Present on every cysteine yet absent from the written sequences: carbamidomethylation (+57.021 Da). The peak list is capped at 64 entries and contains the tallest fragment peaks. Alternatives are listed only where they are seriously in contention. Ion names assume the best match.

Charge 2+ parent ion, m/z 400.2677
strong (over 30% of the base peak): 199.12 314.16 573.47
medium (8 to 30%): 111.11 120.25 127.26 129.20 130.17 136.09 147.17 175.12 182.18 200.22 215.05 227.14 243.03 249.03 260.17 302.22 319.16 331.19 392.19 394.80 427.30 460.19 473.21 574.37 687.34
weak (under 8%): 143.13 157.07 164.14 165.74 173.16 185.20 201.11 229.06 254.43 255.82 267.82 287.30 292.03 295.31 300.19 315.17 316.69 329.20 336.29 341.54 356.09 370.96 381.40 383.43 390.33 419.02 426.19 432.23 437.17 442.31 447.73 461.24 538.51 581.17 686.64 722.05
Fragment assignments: 147.17 y1 | 199.12 a2 | 227.14 b2 | 260.17 y2 | 314.16 y3-NH3 | 331.19 y3 | 442.31 y4-H2O | 460.19 y4 | 461.24 y4 isotope | 573.47 y5 | 574.37 y5 isotope
Candidate sequences:
1) LLIEALK, probability 99%
PTMs: none
Formula: C38H70N8O10
Matched intensity: 46%
Backbone bonds with an ion: 5 of 6
Observed mass: 798.521 Da
Stretches of unproven order: none

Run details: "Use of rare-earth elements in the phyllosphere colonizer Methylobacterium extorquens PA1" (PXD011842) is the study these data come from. The specimen is from Methylorubrum extorquens PA1. Experimental condition: strain: PA1; material: bacterial cells. Peptides were generated by digestion with trypsin. Recorded with HCD fragmentation (instrument: Orbitrap Fusion). MS2 resolution: low (0.5 m/z tolerance).